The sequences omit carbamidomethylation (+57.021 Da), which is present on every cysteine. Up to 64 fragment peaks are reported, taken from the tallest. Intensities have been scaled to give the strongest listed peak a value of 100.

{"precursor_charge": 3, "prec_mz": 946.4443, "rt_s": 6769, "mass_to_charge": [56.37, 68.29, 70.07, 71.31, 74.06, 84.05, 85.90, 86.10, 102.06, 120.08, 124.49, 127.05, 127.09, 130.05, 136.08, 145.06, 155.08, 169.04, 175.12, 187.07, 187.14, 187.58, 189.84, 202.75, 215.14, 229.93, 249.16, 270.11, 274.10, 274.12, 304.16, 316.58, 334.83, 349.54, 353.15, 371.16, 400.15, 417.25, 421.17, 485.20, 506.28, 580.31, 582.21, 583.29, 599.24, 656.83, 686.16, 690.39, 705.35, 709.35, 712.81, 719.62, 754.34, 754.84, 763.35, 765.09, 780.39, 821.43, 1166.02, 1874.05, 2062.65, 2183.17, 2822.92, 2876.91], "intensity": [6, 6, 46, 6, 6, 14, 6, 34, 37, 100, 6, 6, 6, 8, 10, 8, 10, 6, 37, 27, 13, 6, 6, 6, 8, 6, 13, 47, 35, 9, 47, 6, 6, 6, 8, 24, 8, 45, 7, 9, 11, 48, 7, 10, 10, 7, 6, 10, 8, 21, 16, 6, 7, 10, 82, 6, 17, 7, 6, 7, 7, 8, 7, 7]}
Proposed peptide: TLGPHLAMAFSGEPGDTNNFAEYIER
Certainty: high, 90%
PTMs: none; Elemental formula: C125H185N33O41S; Precursor error: -0.6 ppm; Protein's organism: Cryptococcus neoformans; Observed mass: 2836.311 Da; Residues the ladder does not order: T1-L2, G3-H5, L6-A7, A9-E13, G15-F20
Peak annotations: 120.08 = immonium F, 763.35 = y13 2+, 580.31 = y4, 270.11 = PGD internal, 304.16 = y2, 70.07 = immonium P, 417.25 = y3, 175.12 = y1, 102.06 = immonium E, 274.10 = SGE internal, 86.10 = immonium L/I, 187.07 = GE internal, 371.16 = SGEP internal, 709.35 = y5, 780.39 = y6, 84.05 = immonium E-H2O, 187.14 = a2, 506.28 = b5, 136.08 = immonium Y, 583.29 = b12-H2O 2+, 599.24 = PGDTNN internal, 155.08 = GP internal, 754.84 = y13-NH3 2+, 690.39 = b7, 485.20 = PGDTN internal, 145.06 = SG internal, 215.14 = b2, 705.35 = b14 2+, 821.43 = b8, 754.34 = y13-H2O 2+, 421.17 = FSGE internal, 74.06 = a1, 127.09 = GP-CO internal, 127.05 = SG-H2O internal

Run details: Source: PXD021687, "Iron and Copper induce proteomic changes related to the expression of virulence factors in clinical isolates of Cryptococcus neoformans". Sample organism: Cryptococcus neoformans VNI. Recorded for this sample: strain: clinical isolate 2807 (VNI); material: cytoplasmic protein extract of yeast cells; medium: minimal medium. Peptides were generated by digestion with trypsin. Spectra from Q Exactive HF.